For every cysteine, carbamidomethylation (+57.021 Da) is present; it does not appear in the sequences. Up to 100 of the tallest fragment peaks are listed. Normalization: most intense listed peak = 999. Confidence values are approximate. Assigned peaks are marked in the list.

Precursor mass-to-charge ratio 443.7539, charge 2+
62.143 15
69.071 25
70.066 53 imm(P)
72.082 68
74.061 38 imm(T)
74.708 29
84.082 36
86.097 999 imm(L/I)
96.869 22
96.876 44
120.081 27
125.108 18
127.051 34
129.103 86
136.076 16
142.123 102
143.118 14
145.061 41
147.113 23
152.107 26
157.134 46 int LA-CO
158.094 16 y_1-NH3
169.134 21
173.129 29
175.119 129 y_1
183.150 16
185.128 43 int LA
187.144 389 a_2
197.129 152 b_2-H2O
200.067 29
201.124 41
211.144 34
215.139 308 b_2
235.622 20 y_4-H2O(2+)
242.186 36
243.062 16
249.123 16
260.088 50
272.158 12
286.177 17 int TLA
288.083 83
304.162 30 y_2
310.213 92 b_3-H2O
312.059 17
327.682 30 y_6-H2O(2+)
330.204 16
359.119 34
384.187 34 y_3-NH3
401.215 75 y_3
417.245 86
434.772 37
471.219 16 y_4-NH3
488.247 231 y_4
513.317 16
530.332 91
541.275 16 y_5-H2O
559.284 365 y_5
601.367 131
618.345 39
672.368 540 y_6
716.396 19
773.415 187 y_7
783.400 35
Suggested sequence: ITLASPER (confident, 99%)
PTMs: none | Chemical formula: C38H67N11O13 | Error: +1.4 ppm | Matched intensity: 71% | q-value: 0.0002 | Observed mass: 885.493 Da

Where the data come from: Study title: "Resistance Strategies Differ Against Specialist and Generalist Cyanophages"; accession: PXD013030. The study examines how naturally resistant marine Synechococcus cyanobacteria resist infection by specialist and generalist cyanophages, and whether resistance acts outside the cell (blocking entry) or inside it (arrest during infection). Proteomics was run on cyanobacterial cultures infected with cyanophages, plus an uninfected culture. The sample: organism: Synechococcus; treatment: cyanophage infection. The peptides come from proteins digested with trypsin. Fragmentation: HCD; instrument: Q Exactive.